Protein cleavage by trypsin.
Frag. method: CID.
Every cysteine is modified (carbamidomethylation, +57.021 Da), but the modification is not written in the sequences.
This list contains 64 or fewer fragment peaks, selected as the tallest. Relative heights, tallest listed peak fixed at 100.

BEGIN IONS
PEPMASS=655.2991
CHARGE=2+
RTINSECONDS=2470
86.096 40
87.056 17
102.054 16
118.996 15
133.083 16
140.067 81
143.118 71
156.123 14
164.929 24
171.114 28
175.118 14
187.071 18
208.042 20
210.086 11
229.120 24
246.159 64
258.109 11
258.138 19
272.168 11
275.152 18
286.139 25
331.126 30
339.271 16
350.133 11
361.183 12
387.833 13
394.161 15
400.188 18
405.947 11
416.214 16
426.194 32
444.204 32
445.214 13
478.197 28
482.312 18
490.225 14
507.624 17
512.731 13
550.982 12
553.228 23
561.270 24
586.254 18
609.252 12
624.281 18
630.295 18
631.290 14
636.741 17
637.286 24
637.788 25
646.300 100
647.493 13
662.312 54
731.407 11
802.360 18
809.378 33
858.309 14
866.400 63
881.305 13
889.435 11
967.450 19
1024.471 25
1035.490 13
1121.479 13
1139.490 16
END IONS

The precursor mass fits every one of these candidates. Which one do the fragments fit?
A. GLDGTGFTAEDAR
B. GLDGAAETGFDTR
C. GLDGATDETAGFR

GLDGTGFTAEDAR, option A. Matched b and y ions stand at 15 for A, 7 for B and 7 for C.

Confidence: 90%
Interpreted peaks: 175.118 y1 +R; 246.159 y2 +A; 361.183 y3 +D; 490.225 y4 +E; 561.270 y5 +A; 662.312 y6 +T; 809.378 y7 +F; 866.400 y8 +G; 967.450 y9 +T; 1024.471 y10 +G; 512.731 y10 2+; 1139.490 y11 +D; 171.114 b2 +GL; 286.139 b3 +D; 444.204 b5 +GT; 1121.479 y11-H2O; 426.194 b5-H2O; 630.295 b7-H2O; 802.360 b9-H2O; 143.118 a2; 416.214 a5; 646.300 precursor-H2O 2+; 187.071 int. DA; 229.120 int. LD; 331.126 int. DGTG; 86.096 immonium L/I; 102.054 immonium E